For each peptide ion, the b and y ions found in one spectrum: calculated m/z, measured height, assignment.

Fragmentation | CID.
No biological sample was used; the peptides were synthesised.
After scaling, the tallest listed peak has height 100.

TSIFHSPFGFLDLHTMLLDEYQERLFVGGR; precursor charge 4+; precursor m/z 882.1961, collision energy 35
302.17 (2%)[b(3)] 311.85 (2%)[y(8)^3] 354.53 (1%)[y(9)^3] 385.70 (1%)[b(7)^2]
388.23 (2%)[y(4)] 402.75 (2%)[y(7)^2] 449.24 (3%)[b(4)] 467.27 (2%)[y(8)^2]
487.74 (3%)[b(9)^2] 490.24 (2%)[y(12)^3] 531.30 (4%)[y(9)^2] 533.94 (2%)[b(14)^3]
535.30 (2%)[y(5)] 565.63 (1%)[y(14)^3] 567.62 (2%)[b(15)^3] 586.30 (15%)[b(5)]
611.30 (1%)[b(16)^3] 612.83 (13%)[y(10)^2] 617.82 (5%)[b(11)^2] 643.00 (3%)[y(16)^3]
648.38 (2%)[y(6)] 648.99 (4%)[b(17)^3] 673.33 (19%)[b(6)] 675.33 (10%)[b(12)^2]
677.35 (51%)[y(11)^2] 686.69 (3%)[b(18)^3] 688.68 (22%)[y(17)^3] 725.03 (4%)[b(19)^3]
726.38 (36%)[y(18)^3] 731.87 (5%)[b(13)^2] 734.86 (16%)[y(12)^2] 764.72 (13%)[y(19)^3]
768.05 (7%)[b(20)^3] 770.38 (28%)[b(7)] 791.40 (35%)[y(13)^2] 800.40 (20%)[b(14)^2]
802.41 (22%)[y(20)^3] 804.48 (6%)[y(7)] 822.40 (6%)[b(21)^3] 847.95 (31%)[y(14)^2]
850.93 (27%)[b(15)^2] 865.09 (13%)[b(22)^3] 870.44 (14%)[y(22)^3] 908.10 (8%)[b(23)^3]
913.47 (61%)[y(15)^2] 916.45 (10%)[b(16)^2] 917.45 (7%)[b(8)] 919.47 (15%)[y(23)^3]
933.53 (2%)[y(8)] 951.82 (67%)[y(24)^3] 960.13 (4%)[b(24)^3] 963.99 (87%)[y(16)^2]
972.99 (12%)[b(17)^2] 974.47 (16%)[b(9)] 980.83 (100%)[y(25)^3] 997.83 (4%)[b(25)^3]
1026.51 (44%)[y(26)^3] 1029.53 (4%)[b(18)^2] 1032.52 (41%)[y(17)^2] 1046.85 (7%)[b(26)^3]
1061.59 (8%)[y(9)] 1075.54 (16%)[y(27)^3] 1079.87 (8%)[b(27)^3] 1087.04 (24%)[b(19)^2]
1089.06 (16%)[y(18)^2] 1098.88 (4%)[b(28)^3] 1113.23 (7%)[y(28)^3] 1117.89 (11%)[b(29)^3]
1121.54 (6%)[b(10)] 1142.24 (7%)[y(29)^3] 1146.58 (21%)[y(19)^2] 1151.56 (11%)[b(20)^2]
1203.12 (13%)[y(20)^2] 1224.65 (4%)[y(10)] 1233.10 (2%)[b(21)^2] 1234.63 (4%)[b(11)]
1276.65 (4%)[y(21)^2] 1297.13 (2%)[b(22)^2] 1305.16 (2%)[y(22)^2] 1349.65 (20%)[b(12)]
1353.69 (3%)[y(11)] 1361.65 (2%)[b(23)^2] 1378.70 (2%)[y(23)^2] 1427.22 (4%)[y(24)^2]
1439.70 (1%)[b(24)^2] 1462.74 (9%)[b(13)] 1470.74 (5%)[y(25)^2]

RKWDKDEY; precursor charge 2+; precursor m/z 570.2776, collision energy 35
182.08 (4%)[y(1)] 285.20 (6%)[b(2)] 293.66 (19%)[b(4)^2] 311.12 (2%)[y(2)]
357.71 (9%)[b(5)^2] 415.22 (20%)[b(6)^2] 426.15 (2%)[y(3)] 471.28 (20%)[b(3)]
479.74 (100%)[b(7)^2] 554.25 (24%)[y(4)] 586.31 (34%)[b(4)] 669.27 (3%)[y(5)]
714.40 (20%)[b(5)] 829.43 (24%)[b(6)] 855.35 (3%)[y(6)] 958.47 (2%)[b(7)]
983.45 (2%)[y(7)]

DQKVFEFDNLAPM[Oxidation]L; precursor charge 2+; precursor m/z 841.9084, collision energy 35
279.14 (3%)[y(2)] 372.19 (2%)[b(3)] 376.19 (74%)[y(3)] 447.23 (19%)[y(4)]
447.72 (3%)[b(7)^2] 471.26 (7%)[b(4)] 505.23 (1%)[b(8)^2] 560.31 (2%)[y(5)]
618.32 (11%)[b(5)] 654.32 (8%)[b(11)^2] 674.35 (7%)[y(6)] 702.84 (4%)[b(12)^2]
720.37 (3%)[y(12)^2] 747.37 (17%)[b(6)] 776.36 (13%)[b(13)^2] 784.39 (15%)[y(13)^2]
789.38 (22%)[y(7)] 894.44 (31%)[b(7)] 936.45 (13%)[y(8)] 1009.46 (10%)[b(8)]
1065.49 (16%)[y(9)] 1123.51 (3%)[b(9)] 1212.56 (11%)[y(10)] 1236.59 (30%)[b(10)]
1307.63 (100%)[b(11)] 1311.63 (5%)[y(11)] 1404.68 (1%)[b(12)] 1439.72 (2%)[y(12)]

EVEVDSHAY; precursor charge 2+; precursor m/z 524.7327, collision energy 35
182.08 (5%)[y(1)] 229.12 (6%)[b(2)] 253.12 (2%)[y(2)] 358.16 (2%)[b(3)]
390.18 (4%)[y(3)] 410.68 (29%)[y(7)^2] 434.20 (3%)[b(8)^2] 457.23 (1%)[b(4)]
477.21 (19%)[y(4)] 592.24 (100%)[y(5)] 691.30 (22%)[y(6)] 820.35 (14%)[y(7)]
867.38 (2%)[b(8)]

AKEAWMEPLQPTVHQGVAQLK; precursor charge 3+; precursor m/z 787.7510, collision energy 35
260.20 (1%)[y(2)] 293.65 (1%)[b(5)^2] 329.18 (5%)[b(3)] 388.26 (2%)[y(3)]
400.22 (7%)[b(4)] 440.75 (6%)[y(8)^2] 459.29 (6%)[y(4)] 472.22 (2%)[b(8)^2]
490.29 (2%)[y(9)^2] 528.76 (2%)[b(9)^2] 558.36 (6%)[y(5)] 586.30 (17%)[b(5)]
589.34 (47%)[y(11)^2] 592.79 (3%)[b(10)^2] 615.38 (16%)[y(6)] 641.32 (2%)[b(11)^2]
653.37 (4%)[y(12)^2] 691.84 (2%)[b(12)^2] 709.91 (3%)[y(13)^2] 717.34 (20%)[b(6)]
741.38 (3%)[b(13)^2] 743.44 (14%)[y(7)] 758.44 (100%)[y(14)^2] 809.91 (5%)[b(14)^2]
822.96 (25%)[y(15)^2] 846.38 (31%)[b(7)] 873.94 (11%)[b(15)^2] 880.50 (27%)[y(8)]
888.48 (72%)[y(16)^2] 902.45 (2%)[b(16)^2] 943.43 (3%)[b(8)] 951.98 (7%)[b(17)^2]
979.57 (6%)[y(9)] 981.52 (65%)[y(17)^2] 987.50 (5%)[b(18)^2] 1017.04 (44%)[y(18)^2]
1051.53 (14%)[b(19)^2] 1056.52 (9%)[b(9)] 1080.62 (4%)[y(10)] 1081.56 (67%)[y(19)^2]
1108.07 (14%)[b(20)^2] 1177.67 (52%)[y(11)] 1184.58 (23%)[b(10)] 1305.73 (2%)[y(12)]
1382.68 (1%)[b(12)] 1481.75 (3%)[b(13)] 1515.86 (3%)[y(14)]

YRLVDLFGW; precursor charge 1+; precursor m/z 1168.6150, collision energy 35
433.26 (3%)[b(3)] 532.32 (6%)[b(4)] 647.35 (100%)[b(5)] 760.44 (7%)[b(6)]
907.50 (7%)[b(7)] 964.53 (11%)[b(8)] 1005.55 (2%)[y(8)]

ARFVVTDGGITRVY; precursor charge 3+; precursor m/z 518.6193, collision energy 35
182.08 (9%)[y(1)] 281.15 (4%)[y(2)] 326.19 (4%)[y(5)^2] 337.70 (2%)[b(6)^2]
354.71 (3%)[y(6)^2] 383.22 (3%)[y(7)^2] 395.22 (2%)[b(7)^2] 423.73 (6%)[b(8)^2]
437.25 (8%)[y(3)] 440.73 (8%)[y(8)^2] 452.24 (9%)[b(9)^2] 474.28 (4%)[b(4)]
491.25 (11%)[y(9)^2] 508.78 (15%)[b(10)^2] 538.30 (52%)[y(4)] 540.79 (4%)[y(10)^2]
559.30 (12%)[b(11)^2] 573.35 (10%)[b(5)] 637.35 (16%)[b(12)^2] 651.38 (5%)[y(5)]
663.86 (1%)[y(12)^2] 674.40 (5%)[b(6)] 686.89 (100%)[b(13)^2] 708.40 (4%)[y(6)]
765.43 (2%)[y(7)] 789.43 (2%)[b(7)] 846.45 (2%)[b(8)] 880.45 (2%)[y(8)]
903.47 (6%)[b(9)]

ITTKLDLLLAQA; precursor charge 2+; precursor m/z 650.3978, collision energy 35
215.14 (2%)[b(2)] 218.11 (14%)[y(2)] 289.15 (20%)[y(3)] 402.23 (33%)[y(4)]
444.28 (5%)[b(4)] 449.78 (3%)[b(8)^2] 492.81 (5%)[y(9)^2] 506.33 (26%)[b(9)^2]
515.32 (29%)[y(5)] 541.84 (55%)[b(10)^2] 543.33 (4%)[y(10)^2] 557.37 (9%)[b(5)]
593.86 (2%)[y(11)^2] 605.87 (100%)[b(11)^2] 628.40 (15%)[y(6)] 672.39 (13%)[b(6)]
743.43 (5%)[y(7)] 785.48 (32%)[b(7)] 856.51 (4%)[y(8)] 898.56 (97%)[b(8)]
984.61 (2%)[y(9)] 1011.64 (85%)[b(9)] 1082.68 (61%)[b(10)] 1085.66 (9%)[y(10)]

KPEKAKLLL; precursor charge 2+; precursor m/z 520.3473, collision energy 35
226.15 (10%)[b(2)] 245.19 (9%)[y(2)] 341.72 (2%)[b(6)^2] 355.20 (4%)[b(3)]
398.26 (9%)[b(7)^2] 454.80 (100%)[b(8)^2] 456.30 (40%)[y(8)^2] 483.29 (2%)[b(4)]
486.36 (3%)[y(4)] 554.33 (7%)[b(5)] 557.40 (5%)[y(5)] 682.42 (10%)[b(6)]
685.50 (9%)[y(6)] 795.51 (12%)[b(7)] 814.54 (12%)[y(7)] 908.59 (1%)[b(8)]
911.59 (28%)[y(8)]

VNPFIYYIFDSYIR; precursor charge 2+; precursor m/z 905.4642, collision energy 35
288.20 (1%)[y(2)] 451.27 (4%)[y(3)] 458.24 (3%)[b(4)] 538.30 (9%)[y(4)]
571.32 (8%)[b(5)] 653.33 (14%)[y(5)] 734.39 (8%)[b(6)] 798.91 (100%)[y(12)^2]
800.39 (31%)[y(6)] 855.93 (2%)[y(13)^2] 913.48 (18%)[y(7)]

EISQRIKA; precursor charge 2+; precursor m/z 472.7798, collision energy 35
218.15 (21%)[y(2)] 243.13 (15%)[b(2)] 244.17 (2%)[y(4)^2] 307.67 (16%)[b(5)^2]
308.20 (2%)[y(5)^2] 330.17 (1%)[b(3)] 331.23 (8%)[y(3)] 351.72 (42%)[y(6)^2]
364.21 (3%)[b(6)^2] 408.26 (49%)[y(7)^2] 428.26 (29%)[b(7)^2] 458.22 (2%)[b(4)]
487.34 (13%)[y(4)] 614.33 (21%)[b(5)] 615.39 (12%)[y(5)] 702.43 (100%)[y(6)]
727.41 (37%)[b(6)] 815.51 (1%)[y(7)]

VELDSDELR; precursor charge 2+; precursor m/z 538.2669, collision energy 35
175.12 (3%)[y(1)] 229.12 (33%)[b(2)] 288.20 (7%)[y(2)] 342.20 (7%)[b(3)]
417.25 (4%)[y(3)] 424.21 (6%)[y(7)^2] 457.23 (6%)[b(4)] 488.73 (6%)[y(8)^2]
619.30 (14%)[y(5)] 659.29 (2%)[b(6)] 734.33 (32%)[y(6)] 788.33 (3%)[b(7)]
847.42 (100%)[y(7)] 901.41 (3%)[b(8)] 976.46 (5%)[y(8)]